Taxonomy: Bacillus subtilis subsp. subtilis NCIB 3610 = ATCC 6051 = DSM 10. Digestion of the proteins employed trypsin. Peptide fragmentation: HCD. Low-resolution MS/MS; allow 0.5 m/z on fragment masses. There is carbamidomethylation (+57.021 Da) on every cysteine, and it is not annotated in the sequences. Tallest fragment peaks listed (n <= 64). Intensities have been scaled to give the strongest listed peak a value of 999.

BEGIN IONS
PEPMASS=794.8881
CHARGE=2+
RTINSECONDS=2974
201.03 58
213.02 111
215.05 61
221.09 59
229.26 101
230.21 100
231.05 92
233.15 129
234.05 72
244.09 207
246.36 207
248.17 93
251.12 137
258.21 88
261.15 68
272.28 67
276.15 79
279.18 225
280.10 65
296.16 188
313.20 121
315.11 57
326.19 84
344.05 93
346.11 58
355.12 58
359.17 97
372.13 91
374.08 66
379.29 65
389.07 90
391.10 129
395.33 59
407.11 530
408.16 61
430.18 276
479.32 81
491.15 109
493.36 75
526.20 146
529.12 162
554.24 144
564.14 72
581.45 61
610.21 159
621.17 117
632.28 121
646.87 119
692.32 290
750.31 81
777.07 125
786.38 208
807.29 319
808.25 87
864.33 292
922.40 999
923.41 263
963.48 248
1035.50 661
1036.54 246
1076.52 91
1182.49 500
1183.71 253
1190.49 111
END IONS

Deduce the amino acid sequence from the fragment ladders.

The precursor has m/z 794.8881 and charge 2+, which gives a neutral mass of 1587.762 Da.

For the y series, read from the C-terminus and start from water plus a proton (19.018):
y? 359.17: +340.15 = a gap (residues unknown)
y? 430.18: +71.01 = A
y? 529.12: +98.94 = V
y? 692.32: +163.20 = Y
y? 807.29: +114.97 = D
y? 922.40: +115.11 = D
y? 1035.50: +113.10 = L/I
y? 1182.49: +146.99 = F
Subtract the last y ion from the whole peptide (MH+): 406.28 = a gap (residues unknown)

b series, N-terminal residue first, counted from a proton (1.007):
b2 279.18: +278.17 = a gap (could be D + Y, or F + M, or M + M(+15.99), in either order)
b3 407.11: +127.93 = K/Q
b4 554.24: +147.13 = F

So far the sequence reads <gap 278.17>(K/Q)FLDDYVA<gap 340.15>, with masses in place of the unread parts. Any L could be I.

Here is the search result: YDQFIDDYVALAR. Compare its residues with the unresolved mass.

278.17 Da is YD, whose residues add up to 278.090.
340.15 Da is LAR, whose residues add up to 340.222.
Whole peptide: calculated 1587.757 Da, measured 1587.762.

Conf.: 0.99
Ion assignments:
922.40 → y8
1035.50 → y9
407.11 → b3
1182.49 → y10
807.29 → y7
692.32 → y6
430.18 → y4
923.41 → y8 isotope
1036.54 → y9 isotope
279.18 → b2
529.12 → y5
526.20 → a4
554.24 → b4
251.12 → a2
359.17 → y3
389.07 → b3-H2O
808.25 → y7 isotope
261.15 → b2-H2O
379.29 → a3
408.16 → b3 isotope
395.33 → y7-H2O++